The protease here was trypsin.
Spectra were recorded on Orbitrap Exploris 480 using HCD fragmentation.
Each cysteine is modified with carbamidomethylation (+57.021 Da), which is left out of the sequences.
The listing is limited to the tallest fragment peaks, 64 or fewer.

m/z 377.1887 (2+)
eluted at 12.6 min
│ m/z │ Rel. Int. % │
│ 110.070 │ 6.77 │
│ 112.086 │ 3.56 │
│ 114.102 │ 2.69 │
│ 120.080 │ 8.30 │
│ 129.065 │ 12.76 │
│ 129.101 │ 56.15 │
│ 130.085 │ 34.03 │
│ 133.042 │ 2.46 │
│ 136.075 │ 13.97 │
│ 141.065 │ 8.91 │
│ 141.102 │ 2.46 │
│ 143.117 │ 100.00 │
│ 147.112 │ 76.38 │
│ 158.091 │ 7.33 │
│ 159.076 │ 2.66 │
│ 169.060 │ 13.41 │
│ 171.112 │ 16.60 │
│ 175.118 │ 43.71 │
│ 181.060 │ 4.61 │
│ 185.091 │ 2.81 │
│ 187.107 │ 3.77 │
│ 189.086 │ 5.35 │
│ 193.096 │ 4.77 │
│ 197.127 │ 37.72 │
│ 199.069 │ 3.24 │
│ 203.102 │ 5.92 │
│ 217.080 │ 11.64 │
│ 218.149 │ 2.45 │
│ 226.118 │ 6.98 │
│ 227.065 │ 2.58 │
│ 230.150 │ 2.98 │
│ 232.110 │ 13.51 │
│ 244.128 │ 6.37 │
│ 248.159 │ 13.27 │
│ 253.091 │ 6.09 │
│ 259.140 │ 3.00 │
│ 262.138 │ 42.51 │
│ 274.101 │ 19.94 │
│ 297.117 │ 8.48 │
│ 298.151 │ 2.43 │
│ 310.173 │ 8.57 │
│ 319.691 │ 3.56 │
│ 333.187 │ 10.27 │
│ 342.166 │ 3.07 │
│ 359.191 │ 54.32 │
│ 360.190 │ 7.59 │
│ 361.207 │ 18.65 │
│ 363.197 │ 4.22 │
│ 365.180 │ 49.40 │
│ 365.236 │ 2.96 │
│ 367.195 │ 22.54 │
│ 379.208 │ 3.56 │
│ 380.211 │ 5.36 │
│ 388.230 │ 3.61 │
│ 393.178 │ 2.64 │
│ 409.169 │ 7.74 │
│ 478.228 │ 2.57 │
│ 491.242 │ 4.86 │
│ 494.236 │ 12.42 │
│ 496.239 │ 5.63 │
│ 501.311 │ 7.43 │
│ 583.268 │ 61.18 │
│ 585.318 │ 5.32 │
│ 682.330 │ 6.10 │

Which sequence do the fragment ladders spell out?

Precursor record: m/z 377.1887 | charge 2+ | neutral mass 752.363 Da.

y ions in order from the C-terminus, measured from water plus a proton (19.018):
y1 147.112: +128.094 = K
y2 310.173: +163.061 = Y
y3 367.195: +57.022 = G
y4 496.239: +129.044 = E
y5 583.268: +87.029 = S
y6 682.330: +99.062 = V
Last y ion to whole peptide (MH+): 71.04 = A

Peptide matched to the spectrum: AVSEGYK, computed mass 752.370 Da.

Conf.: 99%
Labelled peaks:
ion	m/z
y1-H2O	129.10
y1-NH3	130.09
Y immonium	136.08
a2	143.12
y1	147.11
b2	171.11
a3	230.15
int. SEG	274.10
y2	310.17
y3	367.20
y4-H2O	478.23
y4	496.24
y5	583.27
y6	682.33